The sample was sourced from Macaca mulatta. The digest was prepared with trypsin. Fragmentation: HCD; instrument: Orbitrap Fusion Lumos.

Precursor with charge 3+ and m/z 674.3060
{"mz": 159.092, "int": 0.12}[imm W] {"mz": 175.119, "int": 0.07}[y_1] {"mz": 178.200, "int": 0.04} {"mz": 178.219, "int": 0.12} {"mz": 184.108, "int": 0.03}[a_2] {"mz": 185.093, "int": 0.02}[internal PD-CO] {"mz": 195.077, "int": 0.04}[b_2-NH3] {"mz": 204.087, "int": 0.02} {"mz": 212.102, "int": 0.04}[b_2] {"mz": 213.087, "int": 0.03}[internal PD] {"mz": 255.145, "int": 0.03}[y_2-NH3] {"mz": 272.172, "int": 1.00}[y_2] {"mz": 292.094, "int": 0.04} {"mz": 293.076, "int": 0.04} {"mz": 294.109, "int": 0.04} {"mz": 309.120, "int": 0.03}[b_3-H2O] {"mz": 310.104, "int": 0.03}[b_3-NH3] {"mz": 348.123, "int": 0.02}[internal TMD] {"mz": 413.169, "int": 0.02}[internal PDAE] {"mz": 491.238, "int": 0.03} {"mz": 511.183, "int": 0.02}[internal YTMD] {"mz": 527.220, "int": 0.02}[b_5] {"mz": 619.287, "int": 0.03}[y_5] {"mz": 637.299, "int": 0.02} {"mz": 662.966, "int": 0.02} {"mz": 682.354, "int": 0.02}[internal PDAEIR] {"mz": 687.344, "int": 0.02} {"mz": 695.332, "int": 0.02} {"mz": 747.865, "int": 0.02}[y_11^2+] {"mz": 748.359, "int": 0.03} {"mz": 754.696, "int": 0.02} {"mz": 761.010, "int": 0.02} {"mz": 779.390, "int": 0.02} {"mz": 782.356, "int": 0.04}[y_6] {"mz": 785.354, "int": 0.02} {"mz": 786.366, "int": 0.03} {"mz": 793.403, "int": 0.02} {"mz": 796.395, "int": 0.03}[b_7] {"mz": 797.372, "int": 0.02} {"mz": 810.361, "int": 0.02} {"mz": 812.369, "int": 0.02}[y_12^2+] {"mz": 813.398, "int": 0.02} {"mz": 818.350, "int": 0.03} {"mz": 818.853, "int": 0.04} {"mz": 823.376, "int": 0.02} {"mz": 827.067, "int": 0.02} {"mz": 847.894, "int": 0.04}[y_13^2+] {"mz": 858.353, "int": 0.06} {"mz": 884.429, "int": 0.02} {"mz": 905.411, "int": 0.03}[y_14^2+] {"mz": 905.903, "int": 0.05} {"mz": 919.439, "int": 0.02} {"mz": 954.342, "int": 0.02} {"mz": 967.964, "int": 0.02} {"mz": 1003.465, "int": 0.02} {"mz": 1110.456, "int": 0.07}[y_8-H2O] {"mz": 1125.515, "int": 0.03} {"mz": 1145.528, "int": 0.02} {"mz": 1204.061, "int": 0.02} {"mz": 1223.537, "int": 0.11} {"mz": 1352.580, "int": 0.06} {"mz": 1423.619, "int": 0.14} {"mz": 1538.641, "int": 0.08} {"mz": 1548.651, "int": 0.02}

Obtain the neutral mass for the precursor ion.
2019.896 Da, which is the difference m/z − 1.00728 multiplied by 3.

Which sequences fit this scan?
{"NPDAEIRPWC[+57.0215]YTMDPR": "99%"}

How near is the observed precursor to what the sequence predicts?
Theoretical m/z = 674.3050, thus error = +1.5 ppm.

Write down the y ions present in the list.
y1, y2, y5, y6, y11, y12, y13 and y14.

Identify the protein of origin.
Apolipoprotein(a) (LPA, P14417), residues 777 to 792; it is shared, with other genes numbering 1.

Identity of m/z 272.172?
Peak at m/z 272.172, assigned y_2: the last 2 residues (PR), charge 1+.